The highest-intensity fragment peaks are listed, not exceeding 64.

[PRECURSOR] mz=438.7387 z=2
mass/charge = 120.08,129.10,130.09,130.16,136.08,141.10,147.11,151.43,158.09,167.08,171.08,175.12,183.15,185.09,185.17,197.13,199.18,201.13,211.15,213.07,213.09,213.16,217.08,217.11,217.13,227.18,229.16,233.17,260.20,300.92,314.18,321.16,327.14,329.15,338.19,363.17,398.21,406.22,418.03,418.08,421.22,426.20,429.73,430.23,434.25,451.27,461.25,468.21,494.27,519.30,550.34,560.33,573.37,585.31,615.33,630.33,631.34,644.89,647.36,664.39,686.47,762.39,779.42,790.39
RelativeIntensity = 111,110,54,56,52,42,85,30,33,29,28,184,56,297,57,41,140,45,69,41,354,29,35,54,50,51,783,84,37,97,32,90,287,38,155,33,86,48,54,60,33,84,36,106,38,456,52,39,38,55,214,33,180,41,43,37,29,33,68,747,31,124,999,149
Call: PDNVLYR
ID confidence: 99%
Elemental formula: C39H61N11O12 | Monoisotopic mass: 875.4501 Da | Mass error: +14.5 ppm | Intensity explained: 59% | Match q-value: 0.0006 | Measured neutral mass: 875.463 Da | Order not fixed by the main ion series: none
Identified fragments: [(136.08, "immonium Y"), (158.09, "y1-NH3"), (175.12, "y1"), (185.09, "a2"), (185.17, "VL-CO internal"), (213.09, "b2"), (213.16, "VL internal"), (321.16, "y2-NH3"), (327.14, "b3"), (329.15, "DNV internal"), (338.19, "y2"), (398.21, "a4"), (426.20, "b4"), (429.73, "p-H2O^2+"), (430.23, "p-NH3^2+"), (434.25, "y3-NH3"), (451.27, "y3"), (550.34, "y4"), (647.36, "y5-NH3"), (664.39, "y5"), (762.39, "y6-NH3"), (779.42, "y6")]

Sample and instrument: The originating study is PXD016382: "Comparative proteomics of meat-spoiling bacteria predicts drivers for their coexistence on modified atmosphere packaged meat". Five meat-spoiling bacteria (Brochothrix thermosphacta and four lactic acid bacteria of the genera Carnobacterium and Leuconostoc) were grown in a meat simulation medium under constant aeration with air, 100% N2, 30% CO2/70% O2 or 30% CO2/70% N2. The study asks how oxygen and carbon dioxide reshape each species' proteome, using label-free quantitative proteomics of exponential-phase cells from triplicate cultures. Sample conditions: material: bacterial cells; medium: meat simulation medium; time: exponential growth phase. The proteins underwent trypsin digestion. Acquisition details: instrument Q Exactive HF-X, fragmentation HCD.